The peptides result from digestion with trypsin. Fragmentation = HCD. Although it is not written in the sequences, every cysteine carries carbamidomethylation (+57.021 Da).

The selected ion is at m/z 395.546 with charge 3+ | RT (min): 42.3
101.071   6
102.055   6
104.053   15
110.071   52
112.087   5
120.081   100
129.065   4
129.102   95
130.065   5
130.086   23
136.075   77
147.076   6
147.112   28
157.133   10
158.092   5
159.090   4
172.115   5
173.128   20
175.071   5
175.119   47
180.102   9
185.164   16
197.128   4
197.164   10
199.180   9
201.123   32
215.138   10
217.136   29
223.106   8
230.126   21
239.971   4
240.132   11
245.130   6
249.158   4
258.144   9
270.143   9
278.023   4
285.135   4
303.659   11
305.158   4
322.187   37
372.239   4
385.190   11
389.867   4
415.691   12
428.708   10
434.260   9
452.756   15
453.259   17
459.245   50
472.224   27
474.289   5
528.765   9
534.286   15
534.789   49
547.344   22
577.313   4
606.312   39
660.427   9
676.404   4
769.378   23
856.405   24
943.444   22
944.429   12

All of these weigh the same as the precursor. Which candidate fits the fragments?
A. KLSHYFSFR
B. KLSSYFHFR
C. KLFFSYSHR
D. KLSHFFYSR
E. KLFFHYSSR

The answer is KLSSYFHFR, option B.

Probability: 99%
Labelled peaks:
110.07 → Imm-H
112.09 → Imm-R-17
120.08 → Imm-F
136.08 → Imm-Y
147.08 → internal SS-28
158.09 → y1-17
173.13 → internal LS-28
175.07 → internal SS
175.12 → y1
201.12 → internal LS
230.13 → y3^2
285.14 → internal FH
303.66 → y4^2
305.16 → y2-17
322.19 → y2
385.19 → y5^2
389.87 → p-17^3
428.71 → y6^2
459.25 → y3
472.22 → y7^2
528.77 → y8^2
606.31 → y4
769.38 → y5
856.41 → y6
943.44 → y7